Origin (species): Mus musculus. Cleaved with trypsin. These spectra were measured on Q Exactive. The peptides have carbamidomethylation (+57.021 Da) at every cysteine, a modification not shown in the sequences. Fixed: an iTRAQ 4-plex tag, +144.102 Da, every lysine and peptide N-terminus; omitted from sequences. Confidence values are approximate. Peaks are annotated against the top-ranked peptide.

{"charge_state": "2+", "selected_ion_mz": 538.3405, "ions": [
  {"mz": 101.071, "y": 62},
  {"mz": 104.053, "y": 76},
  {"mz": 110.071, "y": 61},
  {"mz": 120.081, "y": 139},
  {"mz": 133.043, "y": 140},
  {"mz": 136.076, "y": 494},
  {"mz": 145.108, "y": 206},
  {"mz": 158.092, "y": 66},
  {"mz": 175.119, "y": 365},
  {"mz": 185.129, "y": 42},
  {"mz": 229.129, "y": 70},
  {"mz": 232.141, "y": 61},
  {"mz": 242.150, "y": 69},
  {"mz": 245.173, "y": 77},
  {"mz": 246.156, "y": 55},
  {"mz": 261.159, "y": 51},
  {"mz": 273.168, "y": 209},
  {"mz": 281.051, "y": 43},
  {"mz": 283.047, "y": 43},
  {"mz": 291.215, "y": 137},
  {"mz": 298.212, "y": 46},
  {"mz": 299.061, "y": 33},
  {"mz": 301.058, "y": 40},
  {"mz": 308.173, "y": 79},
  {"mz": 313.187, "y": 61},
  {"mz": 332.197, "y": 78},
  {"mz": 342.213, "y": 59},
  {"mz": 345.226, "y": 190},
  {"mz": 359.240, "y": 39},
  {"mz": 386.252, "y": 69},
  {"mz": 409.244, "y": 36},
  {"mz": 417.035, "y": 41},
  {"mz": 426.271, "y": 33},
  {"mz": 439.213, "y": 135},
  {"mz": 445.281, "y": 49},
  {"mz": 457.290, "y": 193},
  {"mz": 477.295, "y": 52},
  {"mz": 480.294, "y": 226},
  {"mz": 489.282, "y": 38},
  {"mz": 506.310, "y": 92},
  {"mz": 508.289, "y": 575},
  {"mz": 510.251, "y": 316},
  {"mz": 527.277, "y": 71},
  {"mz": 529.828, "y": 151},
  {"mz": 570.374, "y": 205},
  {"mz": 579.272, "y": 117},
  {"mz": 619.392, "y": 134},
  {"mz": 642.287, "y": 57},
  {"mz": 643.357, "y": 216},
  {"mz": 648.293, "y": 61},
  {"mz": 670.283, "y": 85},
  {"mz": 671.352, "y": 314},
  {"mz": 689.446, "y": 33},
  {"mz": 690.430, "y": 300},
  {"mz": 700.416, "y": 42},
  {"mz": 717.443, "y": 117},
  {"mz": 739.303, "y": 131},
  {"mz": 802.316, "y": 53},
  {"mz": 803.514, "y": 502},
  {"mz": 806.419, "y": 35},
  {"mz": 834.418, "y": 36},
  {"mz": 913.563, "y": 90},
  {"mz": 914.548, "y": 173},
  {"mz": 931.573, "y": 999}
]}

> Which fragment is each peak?
101.071 (immonium Q); 120.081 (immonium F); 145.108 (cleaved tag); 158.092 (y1-NH3+); 175.119 (y1+); 229.129 (y2-NH3+); 245.173 (a1+); 246.156 (y2+); 273.168 (b1+); 298.212 (internal LAL); 332.197 (internal ALF); 342.213 (y3-NH3+); 359.240 (y3+); 386.252 (b2+); 445.281 (internal LALF); 457.290 (b3+); 489.282 (y4-NH3+); 506.310 (y4+); 529.828 (precursor-NH3++); 570.374 (b4+); 619.392 (y5+); 689.446 (a5+); 690.430 (y6+); 700.416 (b5-NH3+); 717.443 (b5+); 803.514 (y7+)

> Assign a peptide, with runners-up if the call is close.
1. QLALFLAR 99%